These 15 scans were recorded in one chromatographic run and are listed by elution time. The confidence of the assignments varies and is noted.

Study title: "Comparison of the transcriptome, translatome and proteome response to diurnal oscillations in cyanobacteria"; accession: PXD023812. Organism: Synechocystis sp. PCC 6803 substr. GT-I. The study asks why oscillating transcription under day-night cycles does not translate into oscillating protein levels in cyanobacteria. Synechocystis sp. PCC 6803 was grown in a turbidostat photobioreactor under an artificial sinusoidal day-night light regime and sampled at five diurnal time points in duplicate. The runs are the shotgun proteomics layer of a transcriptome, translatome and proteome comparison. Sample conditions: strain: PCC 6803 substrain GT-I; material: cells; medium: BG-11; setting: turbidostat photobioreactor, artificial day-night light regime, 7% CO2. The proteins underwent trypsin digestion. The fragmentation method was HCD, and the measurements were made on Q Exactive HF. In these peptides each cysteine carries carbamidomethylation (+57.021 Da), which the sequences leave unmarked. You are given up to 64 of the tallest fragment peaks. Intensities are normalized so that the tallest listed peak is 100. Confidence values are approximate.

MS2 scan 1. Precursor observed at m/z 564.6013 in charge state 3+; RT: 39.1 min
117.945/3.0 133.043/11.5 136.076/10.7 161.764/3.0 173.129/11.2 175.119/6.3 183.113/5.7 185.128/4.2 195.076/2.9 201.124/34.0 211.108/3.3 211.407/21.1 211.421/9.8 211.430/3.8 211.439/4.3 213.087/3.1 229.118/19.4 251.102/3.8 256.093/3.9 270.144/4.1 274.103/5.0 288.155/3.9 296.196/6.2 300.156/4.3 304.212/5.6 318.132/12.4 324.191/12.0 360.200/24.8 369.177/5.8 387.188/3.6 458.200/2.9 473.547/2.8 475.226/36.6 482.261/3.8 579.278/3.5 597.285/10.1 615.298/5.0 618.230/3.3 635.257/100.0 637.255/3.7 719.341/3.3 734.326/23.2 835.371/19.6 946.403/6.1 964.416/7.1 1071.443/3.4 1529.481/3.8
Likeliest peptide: EVIADSIETVCN[Deamidated]GQR
Certainty: confident
Ion assignments: {"y5": 635.257, "y4": 475.226, "a2": 201.124, "y3": 360.200, "y6": 734.326, "y7": 835.371, "b2": 229.118, "y5++": 318.132, "b3-H2O": 324.191, "imm. C(cam)": 133.043, "b6-H2O": 597.285, "y8": 964.416, "y1": 175.119, "y8-H2O": 946.403, "b6": 615.298, "int. ADS": 274.103, "int. IAD": 300.156, "int. IA": 185.128, "int. ADS-H2O": 256.093, "int. IADS": 387.188, "y5-NH3": 618.230, "b2-H2O": 211.108, "y4-NH3": 458.200}

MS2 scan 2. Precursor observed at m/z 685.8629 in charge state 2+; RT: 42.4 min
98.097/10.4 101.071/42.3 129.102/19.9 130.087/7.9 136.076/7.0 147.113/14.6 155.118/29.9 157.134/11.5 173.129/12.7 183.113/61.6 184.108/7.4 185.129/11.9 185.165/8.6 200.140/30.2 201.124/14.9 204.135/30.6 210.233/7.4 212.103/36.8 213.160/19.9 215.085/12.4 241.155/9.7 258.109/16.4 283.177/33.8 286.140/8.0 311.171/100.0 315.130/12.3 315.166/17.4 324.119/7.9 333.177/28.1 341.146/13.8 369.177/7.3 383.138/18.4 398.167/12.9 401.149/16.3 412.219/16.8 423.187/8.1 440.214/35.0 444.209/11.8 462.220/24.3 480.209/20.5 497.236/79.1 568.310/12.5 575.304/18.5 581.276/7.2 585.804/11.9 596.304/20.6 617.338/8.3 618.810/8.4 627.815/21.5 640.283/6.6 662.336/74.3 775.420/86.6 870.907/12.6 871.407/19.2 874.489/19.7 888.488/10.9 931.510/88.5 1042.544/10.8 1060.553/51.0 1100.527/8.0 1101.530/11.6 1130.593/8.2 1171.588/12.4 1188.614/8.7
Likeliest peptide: [Delta:H(2)C(2)]-VGQEGVISLEEGK
Certainty: fairly confident
Ion assignments: {"b3": 311.171, "y9": 931.510, "y7": 775.420, "b5": 497.236, "y6": 662.336, "b2": 183.113, "y10": 1060.553, "imm. Q": 101.071, "b4": 440.214, "a3": 283.177, "y2": 204.135, "a2": 155.118, "y3": 333.177, "y4": 462.220, "b6": 596.304, "b5-NH3": 480.209, "int. VI": 213.160, "y1-H2O": 129.102, "y8": 874.489, "y5": 575.304, "y3-H2O": 315.166, "a4": 412.219, "int. QE": 258.109, "int. IS": 201.124, "y1": 147.113, "int. IS-CO": 173.129, "a6": 568.310, "y11-NH3": 1171.588, "int. GQE": 315.130, "y11-H2O++": 585.804, "y4-H2O": 444.209, "y10-H2O": 1042.544, "a1": 98.097, "y11": 1188.614, "int. VI-CO": 185.165, "b4-NH3": 423.187, "int. EGV": 286.140, "y1-NH3": 130.087}

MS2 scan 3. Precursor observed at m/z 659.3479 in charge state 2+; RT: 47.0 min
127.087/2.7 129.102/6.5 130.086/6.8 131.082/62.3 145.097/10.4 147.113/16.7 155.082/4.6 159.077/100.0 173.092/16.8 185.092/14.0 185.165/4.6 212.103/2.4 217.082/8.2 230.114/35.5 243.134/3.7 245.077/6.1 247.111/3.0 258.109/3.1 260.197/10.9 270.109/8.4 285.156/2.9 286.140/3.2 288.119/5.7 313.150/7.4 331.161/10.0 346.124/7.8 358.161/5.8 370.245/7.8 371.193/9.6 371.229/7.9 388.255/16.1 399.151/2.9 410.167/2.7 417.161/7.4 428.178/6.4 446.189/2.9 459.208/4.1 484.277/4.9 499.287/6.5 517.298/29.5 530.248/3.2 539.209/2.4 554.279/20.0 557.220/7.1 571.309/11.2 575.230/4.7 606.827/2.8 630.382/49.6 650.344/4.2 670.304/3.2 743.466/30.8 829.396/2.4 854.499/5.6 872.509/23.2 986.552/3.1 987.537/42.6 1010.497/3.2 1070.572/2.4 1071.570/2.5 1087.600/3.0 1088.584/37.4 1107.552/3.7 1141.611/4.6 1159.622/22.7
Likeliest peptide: SAATDQ[Deamidated]ILEQLK
Certainty: confident
Ion assignments: {"b2": 159.077, "a2": 131.082, "y5": 630.382, "y8": 987.537, "y9": 1088.584, "b3": 230.114, "y6": 743.466, "y4": 517.298, "y7": 872.509, "y10": 1159.622, "int. AT": 173.092, "y1": 147.113, "y3": 388.255, "y10-H2O++": 571.309, "y2": 260.197, "int. AT-CO": 145.097, "b4": 331.161, "int. LEQ": 371.193, "int. ATD-H2O": 270.109, "int. TD": 217.082, "y3-NH3": 371.229, "int. TDQ[Deamidated]": 346.124, "y3-H2O": 370.245, "b4-H2O": 313.150, "int. ATDQ[Deamidated]": 417.161, "b6-H2O": 557.220, "y1-NH3": 130.086, "y1-H2O": 129.102, "y4-H2O": 499.287, "b5-H2O": 428.178, "int. DQ[Deamidated]": 245.077, "int. DQ[Deamidated]I": 358.161, "int. ATD": 288.119, "y7-H2O": 854.499, "int. ILEQ": 484.277, "b6": 575.230, "y10-H2O": 1141.611, "int. AT-H2O": 155.082, "precursor-H2O++": 650.344, "int. TDQ[Deamidated]I": 459.208, "int. Q[Deamidated]I": 243.134, "b7-H2O": 670.304, "int. EQ": 258.109, "b5": 446.189, "y11-H2O++": 606.827, "y9-H2O 13C": 1071.570, "y9-H2O": 1070.572, "b3-H2O": 212.103}

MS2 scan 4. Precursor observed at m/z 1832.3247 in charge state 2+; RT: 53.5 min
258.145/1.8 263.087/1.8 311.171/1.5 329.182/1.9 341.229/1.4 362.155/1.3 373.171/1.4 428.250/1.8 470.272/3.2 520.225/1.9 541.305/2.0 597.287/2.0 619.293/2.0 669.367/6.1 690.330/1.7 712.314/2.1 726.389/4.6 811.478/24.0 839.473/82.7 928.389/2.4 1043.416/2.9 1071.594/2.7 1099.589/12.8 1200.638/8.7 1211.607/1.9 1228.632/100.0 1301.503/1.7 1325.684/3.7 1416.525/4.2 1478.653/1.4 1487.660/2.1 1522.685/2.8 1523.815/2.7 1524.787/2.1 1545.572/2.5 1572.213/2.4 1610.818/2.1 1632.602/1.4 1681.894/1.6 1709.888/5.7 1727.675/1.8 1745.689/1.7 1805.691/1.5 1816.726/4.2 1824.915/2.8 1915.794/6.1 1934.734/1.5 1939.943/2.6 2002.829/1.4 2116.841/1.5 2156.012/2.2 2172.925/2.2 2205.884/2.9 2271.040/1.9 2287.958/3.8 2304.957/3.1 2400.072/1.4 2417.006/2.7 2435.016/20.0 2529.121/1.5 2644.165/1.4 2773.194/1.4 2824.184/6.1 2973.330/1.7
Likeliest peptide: RLAEAQGIPYEPPTSVDDTDDEEDESLAVSAVDE picked at isotope +1
Certainty: confident
Ion assignments: {"b11": 1228.632, "b8": 839.473, "a8": 811.478, "y23": 2435.016, "b10": 1099.589, "a11": 1200.638, "b6": 669.367, "y26": 2824.184, "b16": 1709.888, "b7": 726.389, "b12": 1325.684, "b4": 470.272, "b28++": 1522.685, "b17": 1824.915, "a10": 1071.594, "y23-H2O": 2417.006, "b18": 1939.943, "b29++": 1572.213, "b20": 2156.012, "b15": 1610.818, "y6": 619.293, "int. PPTSVD": 597.287, "b5": 541.305, "b11-NH3": 1211.607, "y5": 520.225, "b21": 2271.040, "int. AVSA": 329.182, "y2": 263.087, "int. AVS": 258.145, "y7": 690.330, "b27": 2973.330, "a16": 1681.894, "b23": 2529.121, "b27-NH3++": 1478.653, "b22": 2400.072, "b24": 2644.165, "b25": 2773.194, "b3": 341.229, "int. SAVD": 373.171, "y3": 362.155}

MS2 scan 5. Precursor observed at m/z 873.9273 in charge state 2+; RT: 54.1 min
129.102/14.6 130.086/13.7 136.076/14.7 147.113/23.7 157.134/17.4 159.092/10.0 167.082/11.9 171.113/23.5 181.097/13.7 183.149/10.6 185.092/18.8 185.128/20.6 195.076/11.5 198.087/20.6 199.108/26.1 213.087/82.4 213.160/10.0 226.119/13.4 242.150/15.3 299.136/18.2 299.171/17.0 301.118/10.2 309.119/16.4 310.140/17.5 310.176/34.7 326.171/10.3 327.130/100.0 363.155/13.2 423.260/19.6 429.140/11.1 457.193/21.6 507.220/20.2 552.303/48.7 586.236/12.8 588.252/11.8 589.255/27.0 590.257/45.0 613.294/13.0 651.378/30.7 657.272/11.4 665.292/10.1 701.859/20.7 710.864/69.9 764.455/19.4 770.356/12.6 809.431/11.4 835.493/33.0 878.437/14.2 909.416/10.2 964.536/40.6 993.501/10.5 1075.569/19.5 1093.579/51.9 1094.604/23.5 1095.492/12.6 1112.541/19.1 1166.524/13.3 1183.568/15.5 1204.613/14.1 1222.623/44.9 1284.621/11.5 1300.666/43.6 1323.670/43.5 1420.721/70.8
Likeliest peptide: [Delta:H(2)C(2)]-EGNPTEEEALVELYK
Certainty: leaning
Ion assignments: {"b3": 327.130, "b2": 213.087, "y12": 1420.721, "y12++": 710.864, "y9": 1093.579, "y4": 552.303, "y10": 1222.623, "y11": 1323.670, "y8": 964.536, "y2": 310.176, "y7": 835.493, "y5": 651.378, "int. PT": 199.108, "y1": 147.113, "int. PT-CO": 171.113, "int. PTEE": 457.193, "y12-H2O++": 701.859, "int. AL": 185.128, "b5-H2O": 507.220, "y3": 423.260, "y9-H2O": 1075.569, "y6": 764.455, "a2": 185.092, "a3": 299.136, "int. AL-CO": 157.134, "b3-H2O": 309.119, "imm. Y": 136.076, "y1-H2O": 129.102, "y10-H2O": 1204.613, "int. PT-H2O": 181.097, "y1-NH3": 130.086, "int. PTEEE": 586.236, "b2-H2O": 195.076, "int. PTEEEA": 657.272, "int. LV": 213.160}

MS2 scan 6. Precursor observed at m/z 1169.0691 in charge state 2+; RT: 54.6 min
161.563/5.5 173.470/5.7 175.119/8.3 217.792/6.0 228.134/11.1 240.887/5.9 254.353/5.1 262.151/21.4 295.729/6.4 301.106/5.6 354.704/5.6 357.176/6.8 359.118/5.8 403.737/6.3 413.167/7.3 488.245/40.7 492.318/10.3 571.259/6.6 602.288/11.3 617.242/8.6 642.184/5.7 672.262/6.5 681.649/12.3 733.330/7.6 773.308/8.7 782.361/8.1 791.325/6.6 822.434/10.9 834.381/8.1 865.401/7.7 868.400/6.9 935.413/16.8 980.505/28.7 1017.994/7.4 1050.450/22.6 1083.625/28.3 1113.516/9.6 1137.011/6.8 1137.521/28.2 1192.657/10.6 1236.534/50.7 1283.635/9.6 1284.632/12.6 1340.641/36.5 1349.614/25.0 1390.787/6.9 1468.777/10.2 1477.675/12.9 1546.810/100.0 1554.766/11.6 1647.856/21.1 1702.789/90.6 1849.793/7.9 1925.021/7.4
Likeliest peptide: VQDDTMTPEQLVSASQN[Deamidated]FVVK
Certainty: leaning
Alternatives: VQDDTMTPEQLVSASQ[Deamidated]NFVVK [doubtful]
Too few site-determining ions to place the modification firmly.
Ion assignments, assuming the first: {"y14": 1546.810, "y9": 980.505, "y15": 1647.856, "b2": 228.134, "y7": 822.434, "y11": 1192.657, "y4": 492.318, "b7-H2O": 773.308, "b7": 791.325, "b6-H2O": 672.262, "int. QDD": 359.118}

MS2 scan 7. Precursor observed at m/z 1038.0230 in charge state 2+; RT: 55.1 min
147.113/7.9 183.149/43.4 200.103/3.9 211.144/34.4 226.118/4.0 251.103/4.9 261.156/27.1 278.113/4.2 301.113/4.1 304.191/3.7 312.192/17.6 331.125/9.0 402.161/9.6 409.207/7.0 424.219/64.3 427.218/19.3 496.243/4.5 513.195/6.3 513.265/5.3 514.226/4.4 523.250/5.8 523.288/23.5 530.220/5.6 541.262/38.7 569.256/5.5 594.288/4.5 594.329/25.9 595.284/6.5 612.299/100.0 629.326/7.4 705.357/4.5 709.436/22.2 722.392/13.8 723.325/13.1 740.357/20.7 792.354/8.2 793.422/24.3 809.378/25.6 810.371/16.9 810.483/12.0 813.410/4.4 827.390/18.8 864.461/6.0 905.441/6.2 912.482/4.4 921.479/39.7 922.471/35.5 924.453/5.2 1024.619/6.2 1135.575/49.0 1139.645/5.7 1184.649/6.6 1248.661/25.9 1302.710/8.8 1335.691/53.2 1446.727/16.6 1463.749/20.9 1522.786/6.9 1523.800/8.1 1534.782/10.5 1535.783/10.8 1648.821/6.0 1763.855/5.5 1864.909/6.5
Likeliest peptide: SYIGMGYYDTITPPVIQR picked at isotope +1
Certainty: leaning
Ion assignments: {"y6": 709.436, "y7": 810.483, "y11": 1302.710, "y13 13C": 1523.800, "y13": 1522.786, "y9": 1024.619, "y10": 1139.645, "b2": 251.103, "y16++": 912.482}

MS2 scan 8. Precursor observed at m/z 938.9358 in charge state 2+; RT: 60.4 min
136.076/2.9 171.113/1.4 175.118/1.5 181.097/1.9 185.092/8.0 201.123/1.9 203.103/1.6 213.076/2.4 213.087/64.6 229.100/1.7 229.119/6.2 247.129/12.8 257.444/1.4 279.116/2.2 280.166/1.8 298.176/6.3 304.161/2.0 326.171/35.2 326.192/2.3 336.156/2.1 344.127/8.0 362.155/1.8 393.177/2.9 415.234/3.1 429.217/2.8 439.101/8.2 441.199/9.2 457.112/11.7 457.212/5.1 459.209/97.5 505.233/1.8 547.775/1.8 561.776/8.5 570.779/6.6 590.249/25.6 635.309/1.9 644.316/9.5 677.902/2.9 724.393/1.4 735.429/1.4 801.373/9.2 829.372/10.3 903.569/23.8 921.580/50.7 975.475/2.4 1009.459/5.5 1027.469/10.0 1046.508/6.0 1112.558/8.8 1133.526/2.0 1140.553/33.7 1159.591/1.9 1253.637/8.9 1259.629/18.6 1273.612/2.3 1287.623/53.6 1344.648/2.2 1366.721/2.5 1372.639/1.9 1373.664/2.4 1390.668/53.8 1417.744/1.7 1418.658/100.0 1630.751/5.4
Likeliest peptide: GIDRETEPT[Formyl]LFMPDLD
Certainty: tentative
Alternatives: GIDRET[Formyl]EPTLFMPDLD [doubtful]
Too few site-determining ions to place the modification firmly.
Ion assignments, assuming the first: {"b12": 1418.658, "y4": 459.209, "int. PD": 213.087, "a12": 1390.668, "b11": 1287.623, "int. PDL": 326.171, "b10": 1140.553, "y5": 590.249, "a11": 1259.629, "y2": 247.129, "b9": 1027.469, "b11++": 644.316, "b7": 801.373, "y4-H2O": 441.199, "a10": 1112.558, "b10-H2O++": 561.776, "int. MPD": 344.127, "int. PD-CO": 185.092, "b10++": 570.779, "y2-H2O": 229.119, "b9-H2O": 1009.459, "b14": 1630.751, "int. MPDL": 457.212, "int. FM": 279.116, "b11-H2O++": 635.309, "b9-H2O++": 505.233, "y3": 362.155, "int. MP": 229.100, "b2": 171.113}

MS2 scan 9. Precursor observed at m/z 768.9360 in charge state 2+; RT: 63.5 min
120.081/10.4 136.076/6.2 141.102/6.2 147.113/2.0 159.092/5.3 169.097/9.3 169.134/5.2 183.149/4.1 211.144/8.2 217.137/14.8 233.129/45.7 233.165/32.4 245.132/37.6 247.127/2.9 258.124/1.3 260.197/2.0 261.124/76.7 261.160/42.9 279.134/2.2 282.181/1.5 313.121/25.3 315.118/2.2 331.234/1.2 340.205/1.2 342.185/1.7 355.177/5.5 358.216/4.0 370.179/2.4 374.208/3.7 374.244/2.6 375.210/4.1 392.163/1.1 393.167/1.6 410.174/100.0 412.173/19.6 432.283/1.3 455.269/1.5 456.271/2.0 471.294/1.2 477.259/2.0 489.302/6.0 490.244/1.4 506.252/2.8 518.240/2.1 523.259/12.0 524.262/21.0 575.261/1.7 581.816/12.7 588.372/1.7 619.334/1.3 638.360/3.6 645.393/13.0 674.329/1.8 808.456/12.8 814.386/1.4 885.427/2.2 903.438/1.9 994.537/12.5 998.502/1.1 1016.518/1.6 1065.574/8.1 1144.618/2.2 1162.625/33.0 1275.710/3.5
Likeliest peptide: FLLPAWYGVGTALK picked at isotope +1
Certainty: confident
Ion assignments: {"b2": 261.160, "y11": 1162.625, "a2": 233.165, "y7": 645.393, "y8": 808.456, "y11++": 581.816, "y9": 994.537, "imm. F": 120.081, "y10": 1065.574, "imm. Y": 136.076, "y5": 489.302, "int. PAW": 355.177, "imm. W": 159.092, "y12++": 638.360, "y12": 1275.710, "b3": 374.244, "y11-H2O": 1144.618, "int. PAWY": 518.240, "y1": 147.113, "y2": 260.197, "int. PAWYGV": 674.329, "int. PAWYG": 575.261, "y6": 588.372, "int. LPA": 282.181, "y4": 432.283, "b4": 471.294, "y3": 331.234}

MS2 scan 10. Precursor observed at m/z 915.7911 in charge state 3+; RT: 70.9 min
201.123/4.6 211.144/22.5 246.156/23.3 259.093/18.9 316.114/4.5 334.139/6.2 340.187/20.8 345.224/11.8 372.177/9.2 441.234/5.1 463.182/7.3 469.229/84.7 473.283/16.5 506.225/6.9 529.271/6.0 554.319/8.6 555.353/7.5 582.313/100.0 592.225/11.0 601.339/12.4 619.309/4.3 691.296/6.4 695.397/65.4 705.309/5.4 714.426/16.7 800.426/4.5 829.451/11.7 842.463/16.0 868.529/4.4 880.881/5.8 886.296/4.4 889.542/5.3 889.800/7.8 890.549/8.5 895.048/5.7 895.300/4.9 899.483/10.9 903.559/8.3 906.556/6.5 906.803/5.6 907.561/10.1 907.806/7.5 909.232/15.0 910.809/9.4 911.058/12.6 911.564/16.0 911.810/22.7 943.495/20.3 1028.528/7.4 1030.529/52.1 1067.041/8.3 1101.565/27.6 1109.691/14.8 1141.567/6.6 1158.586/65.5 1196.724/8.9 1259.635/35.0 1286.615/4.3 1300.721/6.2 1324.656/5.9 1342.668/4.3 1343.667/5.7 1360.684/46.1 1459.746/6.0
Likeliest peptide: [Delta:H(2)C(2)]-IAEEIIFGEEEVTTGASNDLQQVAR
Certainty: fairly confident
Ion assignments: {"b5": 582.313, "b4": 469.229, "y11": 1158.586, "b6": 695.397, "y9": 1030.529, "y13": 1360.684, "y12": 1259.635, "y10": 1101.565, "y2": 246.156, "b2": 211.144, "b3": 340.187, "y8": 943.495, "int. EE": 259.093, "y6": 714.426, "y4": 473.283, "b7": 842.463, "y5": 601.339, "y3": 345.224, "y7": 829.451, "b8": 899.483, "int. EEI": 372.177, "a5": 554.319, "b9": 1028.528, "int. FGEE": 463.182, "y11-NH3": 1141.567, "int. FGE": 334.139, "y14": 1459.746, "y13-H2O 13C": 1343.667, "a4": 441.234, "int. VT": 201.123, "int. GEE": 316.114, "b11": 1286.615, "y13-H2O": 1342.668}

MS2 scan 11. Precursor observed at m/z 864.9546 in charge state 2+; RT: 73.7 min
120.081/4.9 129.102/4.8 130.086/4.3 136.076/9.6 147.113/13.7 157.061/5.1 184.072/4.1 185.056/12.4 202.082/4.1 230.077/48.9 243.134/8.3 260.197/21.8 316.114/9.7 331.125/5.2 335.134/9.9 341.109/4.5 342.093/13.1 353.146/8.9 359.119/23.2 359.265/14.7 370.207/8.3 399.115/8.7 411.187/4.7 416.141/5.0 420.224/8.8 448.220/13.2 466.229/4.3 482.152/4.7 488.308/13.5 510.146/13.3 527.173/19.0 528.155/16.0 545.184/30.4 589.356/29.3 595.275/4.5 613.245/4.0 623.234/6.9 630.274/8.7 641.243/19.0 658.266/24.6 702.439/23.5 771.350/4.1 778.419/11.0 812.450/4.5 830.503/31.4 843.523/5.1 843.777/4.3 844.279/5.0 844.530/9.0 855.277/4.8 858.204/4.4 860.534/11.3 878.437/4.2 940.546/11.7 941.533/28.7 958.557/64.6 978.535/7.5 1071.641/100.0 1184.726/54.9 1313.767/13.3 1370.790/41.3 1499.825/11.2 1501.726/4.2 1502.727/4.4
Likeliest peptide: NN[Deamidated]EGEIIQQLTEVLK
Certainty: fairly confident
Alternatives: N[Deamidated]NEGEIIQQLTEVLK [doubtful]
Too few site-determining ions to place the modification firmly.
Ion assignments, assuming the first: {"y9": 1071.641, "y8": 958.557, "y10": 1184.726, "b2": 230.077, "y12": 1370.790, "y7": 830.503, "b5": 545.184, "y5": 589.356, "y8-NH3": 941.533, "b6": 658.266, "y6": 702.439, "b3": 359.119, "y2": 260.197, "b5-H2O": 527.173, "b6-NH3": 641.243, "b5-NH3": 528.155, "y3": 359.265, "y1": 147.113, "y4": 488.308, "y11": 1313.767, "b3-NH3": 342.093, "y8-H2O": 940.546, "y13": 1499.825, "int. EGE": 316.114, "b4-NH3": 399.115, "a6": 630.274, "int. EI": 243.134, "int. IQQ": 370.207, "a3": 331.125, "b4": 416.141, "y1-H2O": 129.102, "b3-H2O": 341.109, "y1-NH3": 130.086, "b7": 771.350, "a2": 202.082}

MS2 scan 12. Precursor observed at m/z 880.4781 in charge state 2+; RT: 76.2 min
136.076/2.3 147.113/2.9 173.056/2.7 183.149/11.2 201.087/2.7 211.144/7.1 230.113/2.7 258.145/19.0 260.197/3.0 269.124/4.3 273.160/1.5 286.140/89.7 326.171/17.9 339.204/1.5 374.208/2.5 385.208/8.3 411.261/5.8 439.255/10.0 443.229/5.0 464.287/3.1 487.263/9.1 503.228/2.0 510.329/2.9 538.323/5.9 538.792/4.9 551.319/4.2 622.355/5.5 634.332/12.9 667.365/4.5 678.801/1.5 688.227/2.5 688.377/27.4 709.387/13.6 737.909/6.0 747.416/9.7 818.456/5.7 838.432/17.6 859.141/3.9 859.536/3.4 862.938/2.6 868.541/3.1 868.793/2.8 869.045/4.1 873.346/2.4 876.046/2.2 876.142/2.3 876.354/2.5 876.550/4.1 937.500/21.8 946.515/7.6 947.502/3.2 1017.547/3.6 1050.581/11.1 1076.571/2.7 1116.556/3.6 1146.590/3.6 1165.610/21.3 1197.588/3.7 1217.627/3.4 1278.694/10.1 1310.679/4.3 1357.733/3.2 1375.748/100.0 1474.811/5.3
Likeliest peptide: DGIVPLDIVESASGFLK
Certainty: confident
Ion assignments: {"y13": 1375.748, "b3": 286.140, "y13++": 688.377, "y9": 937.500, "y11": 1165.610, "a3": 258.145, "int. PLD": 326.171, "y8": 838.432, "y7": 709.387, "int. PL-CO": 183.149, "y10": 1050.581, "y12": 1278.694, "int. PLDI": 439.255, "b4": 385.208, "int. PL": 211.144, "y14++": 737.909, "int. PLDIV": 538.323, "y6": 622.355, "y14": 1474.811, "int. PLDIVE": 667.365, "y5": 551.319, "y13-H2O": 1357.733, "y4": 464.287, "y2": 260.197, "y1": 147.113, "b2": 173.056}

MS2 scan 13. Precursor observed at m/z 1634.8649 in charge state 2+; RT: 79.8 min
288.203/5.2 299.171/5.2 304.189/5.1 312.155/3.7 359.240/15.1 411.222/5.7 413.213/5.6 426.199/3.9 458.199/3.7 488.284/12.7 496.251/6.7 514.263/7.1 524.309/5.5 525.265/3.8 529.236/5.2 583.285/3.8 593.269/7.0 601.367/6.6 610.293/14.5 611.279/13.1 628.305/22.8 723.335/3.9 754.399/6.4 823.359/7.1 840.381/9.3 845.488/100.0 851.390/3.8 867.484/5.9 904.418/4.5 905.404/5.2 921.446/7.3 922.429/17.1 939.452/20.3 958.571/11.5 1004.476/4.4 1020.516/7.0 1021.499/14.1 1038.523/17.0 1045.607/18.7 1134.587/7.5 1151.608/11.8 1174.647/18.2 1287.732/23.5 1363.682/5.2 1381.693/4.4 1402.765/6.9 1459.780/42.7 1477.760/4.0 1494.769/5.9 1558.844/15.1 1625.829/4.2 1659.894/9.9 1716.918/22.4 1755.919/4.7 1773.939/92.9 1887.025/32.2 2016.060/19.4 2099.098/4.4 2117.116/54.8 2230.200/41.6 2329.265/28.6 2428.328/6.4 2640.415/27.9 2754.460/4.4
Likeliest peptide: VAQNTNPDVVITEIGGTVGDIESLPFLEAIR picked at isotope +1
Certainty: confident
Ion assignments: {"y7": 845.488, "y17": 1773.939, "y20": 2117.116, "y13": 1459.780, "y21": 2230.200, "y18": 1887.025, "y22": 2329.265, "y25": 2640.415, "y11": 1287.732, "b6": 628.305, "y16": 1716.918, "b9": 939.452, "y19": 2016.060, "y9": 1045.607, "y10": 1174.647, "b9-NH3": 922.429, "b10": 1038.523, "y3": 359.240, "y14": 1558.844, "b6-H2O": 610.293, "b10-NH3": 1021.499, "b6-NH3": 611.279, "y4": 488.284, "b11": 1151.608, "y8": 958.571, "y15": 1659.894, "b8": 840.381, "b11-NH3": 1134.587, "b9-H2O": 921.446, "b5": 514.263, "b8-NH3": 823.359, "b10-H2O": 1020.516, "y12": 1402.765, "b5-H2O": 496.251, "y5": 601.367, "y23": 2428.328, "b14": 1494.769, "int. PDVV": 411.222, "b4": 413.213, "int. PDVVI": 524.309, "b13-H2O": 1363.682, "b3": 299.171, "y2": 288.203, "y17-H2O": 1755.919, "y20-H2O": 2099.098, "y26": 2754.460, "b13": 1381.693, "b14-NH3": 1477.760, "int. NPDV": 426.199, "int. QNTN": 458.199, "int. PDV": 312.155}

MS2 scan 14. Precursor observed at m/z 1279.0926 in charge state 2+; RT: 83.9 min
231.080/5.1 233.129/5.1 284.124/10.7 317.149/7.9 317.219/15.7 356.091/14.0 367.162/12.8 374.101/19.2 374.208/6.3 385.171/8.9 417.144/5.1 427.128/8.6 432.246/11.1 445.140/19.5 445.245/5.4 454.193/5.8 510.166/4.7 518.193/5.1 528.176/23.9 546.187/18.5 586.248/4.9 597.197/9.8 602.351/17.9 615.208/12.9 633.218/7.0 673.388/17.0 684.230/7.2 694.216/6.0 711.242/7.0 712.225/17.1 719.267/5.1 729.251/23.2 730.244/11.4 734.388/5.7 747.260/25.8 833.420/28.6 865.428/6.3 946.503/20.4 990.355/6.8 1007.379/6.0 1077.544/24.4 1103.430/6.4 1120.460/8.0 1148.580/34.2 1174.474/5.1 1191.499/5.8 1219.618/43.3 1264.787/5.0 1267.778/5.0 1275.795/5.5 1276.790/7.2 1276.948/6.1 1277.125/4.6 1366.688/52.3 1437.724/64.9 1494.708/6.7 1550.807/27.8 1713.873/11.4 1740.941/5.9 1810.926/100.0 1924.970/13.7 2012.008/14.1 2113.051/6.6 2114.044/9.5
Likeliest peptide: no confident match

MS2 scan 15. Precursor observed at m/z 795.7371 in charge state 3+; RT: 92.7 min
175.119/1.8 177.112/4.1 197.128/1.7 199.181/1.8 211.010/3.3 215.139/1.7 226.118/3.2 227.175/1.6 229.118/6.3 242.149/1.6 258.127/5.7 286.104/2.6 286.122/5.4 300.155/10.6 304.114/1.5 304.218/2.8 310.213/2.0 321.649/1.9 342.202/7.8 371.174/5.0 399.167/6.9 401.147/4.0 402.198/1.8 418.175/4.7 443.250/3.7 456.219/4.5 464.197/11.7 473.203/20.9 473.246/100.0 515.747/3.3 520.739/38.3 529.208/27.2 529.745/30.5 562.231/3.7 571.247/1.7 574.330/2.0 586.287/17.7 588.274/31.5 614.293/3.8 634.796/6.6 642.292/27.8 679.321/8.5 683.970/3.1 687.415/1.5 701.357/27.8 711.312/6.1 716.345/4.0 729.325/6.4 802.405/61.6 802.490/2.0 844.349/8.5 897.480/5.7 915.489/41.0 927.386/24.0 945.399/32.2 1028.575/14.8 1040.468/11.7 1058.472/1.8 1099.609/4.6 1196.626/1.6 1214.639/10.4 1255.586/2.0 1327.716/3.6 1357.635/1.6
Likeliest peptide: [Delta:H(2)C(2)]-VCDQISDTILDALLTLDPNSR
Certainty: fairly confident
Ion assignments: {"y4": 473.246, "y7": 802.405, "y8": 915.489, "b8": 945.399, "y5": 588.274, "y6": 701.357, "b5": 642.292, "b4": 529.208, "b8-H2O": 927.386, "y9": 1028.575, "b9-H2O": 1040.468, "int. LDA": 300.155, "y11": 1214.639, "b7": 844.349, "int. ILD": 342.202, "b6": 729.325, "int. LD": 229.118, "b6-H2O": 711.312, "y8-H2O": 897.480, "a2": 258.127, "b2": 286.122, "y10": 1099.609, "y4-NH3": 456.219, "b3": 401.147, "a5": 614.293, "int. DTIL": 443.250, "y12": 1327.716, "int. SDT-H2O": 286.104, "y1": 175.119, "int. IL-CO": 199.181, "y5-NH3": 571.247, "int. TI": 215.139, "int. TI-H2O": 197.128, "y11-H2O": 1196.626, "int. QI": 242.149, "b12": 1357.635, "int. IL": 227.175, "int. SDT": 304.114}